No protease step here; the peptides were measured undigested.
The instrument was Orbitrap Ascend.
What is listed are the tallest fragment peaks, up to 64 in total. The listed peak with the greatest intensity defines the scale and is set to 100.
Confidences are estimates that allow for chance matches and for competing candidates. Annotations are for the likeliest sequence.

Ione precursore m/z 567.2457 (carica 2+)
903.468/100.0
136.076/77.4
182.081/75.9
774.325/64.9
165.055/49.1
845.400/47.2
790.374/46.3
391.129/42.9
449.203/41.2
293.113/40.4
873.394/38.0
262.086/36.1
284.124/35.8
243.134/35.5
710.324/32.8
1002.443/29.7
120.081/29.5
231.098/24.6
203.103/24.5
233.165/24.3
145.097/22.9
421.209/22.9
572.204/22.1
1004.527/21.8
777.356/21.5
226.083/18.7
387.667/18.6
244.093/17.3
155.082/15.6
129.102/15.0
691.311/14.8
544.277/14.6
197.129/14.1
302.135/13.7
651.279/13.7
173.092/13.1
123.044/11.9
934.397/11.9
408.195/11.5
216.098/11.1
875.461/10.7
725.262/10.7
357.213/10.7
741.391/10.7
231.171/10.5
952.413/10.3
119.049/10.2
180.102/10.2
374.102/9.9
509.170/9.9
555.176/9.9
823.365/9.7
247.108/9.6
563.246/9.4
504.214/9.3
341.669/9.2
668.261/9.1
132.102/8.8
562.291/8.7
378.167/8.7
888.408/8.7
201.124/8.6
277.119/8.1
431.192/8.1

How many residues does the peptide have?
Residue count: 9.

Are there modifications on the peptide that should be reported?
Yes. Modification list: oxidation on M6.

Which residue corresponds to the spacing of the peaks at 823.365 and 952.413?
The gap amounts to 129.048; the matching residue is glutamate (E) at residue mass 129.043.

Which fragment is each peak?
immonium F at 120.081 | immonium Y at 136.076 | a2+ at 145.097 | b2-H2O+ at 155.082 | b2+ at 173.092 | y1+ at 182.081 | b3-H2O+ at 284.124 | y2-H2O+ at 293.113 | b3+ at 302.135 | TEF internal at 378.167 | M(+15.99)NE internal at 391.129 | FIM(+15.99) internal at 408.195 | a4+ at 421.209 | b4-H2O+ at 431.192 | b4+ at 449.203 | IM(+15.99)NE internal at 504.214 | b5-H2O+ at 544.277 | y4-NH3+ at 555.176 | b5+ at 562.291 | y4+ at 572.204 | y5-NH3+ at 668.261 | b6-H2O+ at 691.311 | b7+ at 823.365 | b8-CH4SO+ at 888.408 | b8-H2O+ at 934.397 | b8+ at 952.413

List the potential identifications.
1) ATEFIM(+15.99)NEY - very strong

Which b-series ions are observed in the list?
b2, b3, b4, b5, b7 and b8.

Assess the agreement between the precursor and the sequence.
Since the calculated m/z is 567.2446, the error works out to +1.9 ppm.